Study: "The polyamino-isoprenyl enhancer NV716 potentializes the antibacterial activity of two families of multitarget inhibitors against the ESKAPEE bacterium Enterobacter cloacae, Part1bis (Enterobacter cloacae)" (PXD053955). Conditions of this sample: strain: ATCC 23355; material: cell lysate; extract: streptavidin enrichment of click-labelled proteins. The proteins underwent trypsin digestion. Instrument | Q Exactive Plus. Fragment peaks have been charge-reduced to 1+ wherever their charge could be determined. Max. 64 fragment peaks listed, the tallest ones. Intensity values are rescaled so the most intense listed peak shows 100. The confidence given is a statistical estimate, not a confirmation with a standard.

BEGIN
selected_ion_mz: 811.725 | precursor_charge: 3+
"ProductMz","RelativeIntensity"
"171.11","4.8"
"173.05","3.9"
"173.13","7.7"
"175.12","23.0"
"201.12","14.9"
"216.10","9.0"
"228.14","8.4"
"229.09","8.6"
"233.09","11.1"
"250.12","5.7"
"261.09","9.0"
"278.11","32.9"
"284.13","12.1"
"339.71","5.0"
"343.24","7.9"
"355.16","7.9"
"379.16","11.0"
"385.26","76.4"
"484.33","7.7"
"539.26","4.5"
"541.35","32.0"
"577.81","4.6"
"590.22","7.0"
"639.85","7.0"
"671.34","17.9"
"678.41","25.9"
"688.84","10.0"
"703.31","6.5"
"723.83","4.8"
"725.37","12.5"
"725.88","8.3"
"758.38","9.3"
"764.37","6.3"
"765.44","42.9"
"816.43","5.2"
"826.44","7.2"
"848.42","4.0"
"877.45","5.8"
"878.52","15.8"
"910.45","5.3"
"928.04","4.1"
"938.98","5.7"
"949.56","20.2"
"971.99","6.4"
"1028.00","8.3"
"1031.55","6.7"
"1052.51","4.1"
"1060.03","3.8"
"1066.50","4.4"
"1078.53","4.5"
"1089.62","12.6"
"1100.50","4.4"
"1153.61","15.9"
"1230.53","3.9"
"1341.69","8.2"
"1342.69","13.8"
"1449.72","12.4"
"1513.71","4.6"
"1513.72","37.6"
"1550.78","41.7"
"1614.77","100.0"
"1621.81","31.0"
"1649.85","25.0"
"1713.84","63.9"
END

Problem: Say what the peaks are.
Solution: {"175.12": "y1 +R", "385.26": "y3 +PL", "484.33": "y4 +V", "541.35": "y5 +G", "678.41": "y6 +H", "339.71": "y6²⁺", "765.44": "y7 +S", "878.52": "y8 +L", "949.56": "y9 +A", "1153.61": "y11 +GM[Oxidation]", "1341.69": "y13 +GM", "671.34": "y13²⁺", "1513.72": "y15 +GD", "1614.77": "y16 +T", "1713.84": "y17 +V", "1028.00": "y21²⁺", "1078.53": "y22²⁺ +T", "278.11": "b2 +YN", "379.16": "b3 +T", "1089.62": "y11-CH4SO", "1449.72": "y15-CH4SO", "1550.78": "y16-CH4SO", "1649.85": "y17-CH4SO", "848.42": "y17-H2O²⁺", "261.09": "b2-NH3", "590.22": "b6-NH3", "703.31": "b7-NH3", "250.12": "a2", "171.11": "int GI", "173.05": "int GD", "173.13": "int VT-CO", "201.12": "int VT", "216.10": "int NT", "228.14": "int GGI", "229.09": "int NGG"}

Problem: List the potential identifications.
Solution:
  YNTNGGIVTGDGMGM[Oxidation]ALSHGVPLR (prob. 95%)

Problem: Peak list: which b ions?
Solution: b2 and b3.

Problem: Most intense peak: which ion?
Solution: m/z 1614.77 is identified as y16, representing the last 16 residues (TGDGMGMALSHGVPLR), charge 1+.